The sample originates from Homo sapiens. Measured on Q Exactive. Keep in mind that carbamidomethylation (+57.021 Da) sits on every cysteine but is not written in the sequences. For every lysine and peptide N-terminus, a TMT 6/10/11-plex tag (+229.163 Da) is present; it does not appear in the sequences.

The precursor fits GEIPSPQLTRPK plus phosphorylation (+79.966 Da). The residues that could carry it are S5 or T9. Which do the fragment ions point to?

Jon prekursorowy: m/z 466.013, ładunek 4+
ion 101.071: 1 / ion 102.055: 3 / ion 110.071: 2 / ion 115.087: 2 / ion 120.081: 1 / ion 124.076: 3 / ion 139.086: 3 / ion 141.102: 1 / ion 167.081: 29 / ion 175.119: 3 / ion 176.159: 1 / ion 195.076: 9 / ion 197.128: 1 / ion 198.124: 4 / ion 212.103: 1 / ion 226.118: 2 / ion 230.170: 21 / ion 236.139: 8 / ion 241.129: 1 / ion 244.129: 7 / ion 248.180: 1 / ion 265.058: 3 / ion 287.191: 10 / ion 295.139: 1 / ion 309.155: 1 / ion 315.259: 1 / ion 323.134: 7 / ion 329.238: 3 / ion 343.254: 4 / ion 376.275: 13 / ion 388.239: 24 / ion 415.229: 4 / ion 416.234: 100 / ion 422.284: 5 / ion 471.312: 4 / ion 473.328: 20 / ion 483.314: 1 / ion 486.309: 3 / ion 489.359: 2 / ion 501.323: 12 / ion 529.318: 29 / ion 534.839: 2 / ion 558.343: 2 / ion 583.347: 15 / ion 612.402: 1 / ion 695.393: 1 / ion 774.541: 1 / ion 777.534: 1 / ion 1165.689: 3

With the modification at S5, the peptide reads GEIPS[Phospho]PQLTRPK. y5++ at 422.284, y6++ at 486.309 and y7++ at 534.839: consistent with S5, not with T9.

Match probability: 99%
Peaks accounted for: 416.234 b2, 529.318 b3, 388.239 a2, 230.170 cleaved tag, 473.328 y2, 376.275 y1, 501.323 a3, 287.191 b1, 422.284 y5++, 198.124 internal PQ-CO, 102.055 imm(E), 486.309 y6++, 265.058 internal PS[Phospho], 534.839 y7++, 226.118 internal PQ, 612.402 y3-NH3, 695.393 b5-H3PO4, 101.071 imm(Q)